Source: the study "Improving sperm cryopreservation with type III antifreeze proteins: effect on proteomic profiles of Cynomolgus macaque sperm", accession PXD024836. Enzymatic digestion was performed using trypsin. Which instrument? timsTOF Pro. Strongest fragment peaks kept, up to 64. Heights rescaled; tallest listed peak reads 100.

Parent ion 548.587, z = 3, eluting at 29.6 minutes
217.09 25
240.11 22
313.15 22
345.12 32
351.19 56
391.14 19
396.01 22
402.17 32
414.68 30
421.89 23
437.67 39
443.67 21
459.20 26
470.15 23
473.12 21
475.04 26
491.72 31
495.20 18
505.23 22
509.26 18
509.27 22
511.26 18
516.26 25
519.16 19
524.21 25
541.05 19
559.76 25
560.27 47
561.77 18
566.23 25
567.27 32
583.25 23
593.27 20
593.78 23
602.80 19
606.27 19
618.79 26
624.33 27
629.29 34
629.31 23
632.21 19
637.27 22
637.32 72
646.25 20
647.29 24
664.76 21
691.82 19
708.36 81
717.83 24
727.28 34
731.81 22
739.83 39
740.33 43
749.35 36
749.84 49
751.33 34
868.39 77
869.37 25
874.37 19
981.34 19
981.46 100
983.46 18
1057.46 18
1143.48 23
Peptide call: FNYTHIC[Carbamidomethyl]AGASAFGK (very strong)
Modifications: carbamidomethylation on C7; Elemental formula: C74H106N20O21S; Matched intensity: 34%; Termini: one end was not made by the enzyme; Order taken from the database: F1-N2, Y3-T4, G9-A10, S11-A12, F13-K15
Annotation: 981.46: y10; 708.36: y8; 868.39: y9; 637.32: y7; 351.19: y3; 740.33: b14-H2O++; 739.83: y14-H2O++; 402.17: internal-YTH; 524.21: b9-NH3++; 559.76: y11++; 647.29: b12++; 509.27: y5; 646.25: b5-NH3; 691.82: y13++